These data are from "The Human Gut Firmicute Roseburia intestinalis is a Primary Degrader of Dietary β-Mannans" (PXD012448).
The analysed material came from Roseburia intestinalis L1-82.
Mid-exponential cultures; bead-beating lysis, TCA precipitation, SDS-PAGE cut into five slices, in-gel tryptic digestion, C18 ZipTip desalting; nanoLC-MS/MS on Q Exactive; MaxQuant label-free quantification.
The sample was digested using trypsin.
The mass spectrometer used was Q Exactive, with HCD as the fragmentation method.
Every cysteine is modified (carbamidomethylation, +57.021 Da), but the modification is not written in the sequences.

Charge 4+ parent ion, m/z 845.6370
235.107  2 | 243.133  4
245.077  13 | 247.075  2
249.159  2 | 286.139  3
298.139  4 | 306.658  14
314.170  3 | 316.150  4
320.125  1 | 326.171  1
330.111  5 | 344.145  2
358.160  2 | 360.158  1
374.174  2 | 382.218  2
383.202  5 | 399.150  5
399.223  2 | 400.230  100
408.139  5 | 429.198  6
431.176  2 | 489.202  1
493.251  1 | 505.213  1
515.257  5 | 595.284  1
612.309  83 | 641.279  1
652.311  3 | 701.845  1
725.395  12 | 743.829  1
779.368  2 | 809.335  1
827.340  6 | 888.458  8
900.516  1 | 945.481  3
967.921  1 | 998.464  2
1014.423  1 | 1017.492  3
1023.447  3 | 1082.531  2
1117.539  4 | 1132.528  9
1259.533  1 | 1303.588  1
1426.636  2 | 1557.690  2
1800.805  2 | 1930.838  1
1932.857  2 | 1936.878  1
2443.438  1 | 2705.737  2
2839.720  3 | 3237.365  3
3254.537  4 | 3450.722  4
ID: ALEDPN[Deamidated]GEWGDKIMELMDTVDEYIPDPQR picked at isotope +2 0.90
Mods: deamidation on N6 | Formula: C146H221N35O53S2 | Calculated mass: 3376.5115 Da | Species: Roseburia intestinalis | Measured neutral mass: 3378.519 Da (M+2 peak) | Order not fixed by the main ion series: A1-E3, P5-N6, G7-E8, W9-I13, E15-M17, T19-V20, P27-R29
What each peak is:
235.107  2 (?) | 243.133  4 (int(LE))
245.077  13 (int(ED)) | 247.075  2 (int(MD))
249.159  2 (?) | 286.139  3 (?)
298.139  4 (int(DTV-H2O)) | 306.658  14 (y(5)++)
314.170  3 (b(3)) | 316.150  4 (int(DTV))
320.125  1 (?) | 326.171  1 (int(IPD))
330.111  5 (?) | 344.145  2 (int(VDE))
358.160  2 (int(LED)) | 360.158  1 (int(LMD))
374.174  2 (int(IME)) | 382.218  2 (y(3)-H2O)
383.202  5 (y(3)-NH3) | 399.150  5 (int(PN[Deamidated]GE))
399.223  2 (?) | 400.230  100 (y(3))
408.139  5 (int(DEY)) | 429.198  6 (b(4))
431.176  2 (int(DTVD)) | 489.202  1 (int(ELMD))
493.251  1 (?) | 505.213  1 (int(MELM))
515.257  5 (y(4)) | 595.284  1 (y(5)-NH3)
612.309  83 (y(5)) | 641.279  1 (b(6))
652.311  3 (?) | 701.845  1 (?)
725.395  12 (y(6)) | 743.829  1 (?)
779.368  2 (?) | 809.335  1 (b(8)-H2O)
827.340  6 (b(8)) | 888.458  8 (y(7))
900.516  1 (?) | 945.481  3 (?)
967.921  1 (y(16)-NH3++) | 998.464  2 (?)
1014.423  1 (?) | 1017.492  3 (y(8))
1023.447  3 (b(18)++) | 1082.531  2 (?)
1117.539  4 (?) | 1132.528  9 (y(9))
1259.533  1 (?) | 1303.588  1 (?)
1426.636  2 (b(13)) | 1557.690  2 (b(14))
1800.805  2 (?) | 1930.838  1 (b(17))
1932.857  2 (?) | 1936.878  1 (?)
2443.438  1 (?) | 2705.737  2 (?)
2839.720  3 (?) | 3237.365  3 (?)
3254.537  4 (?) | 3450.722  4 (?)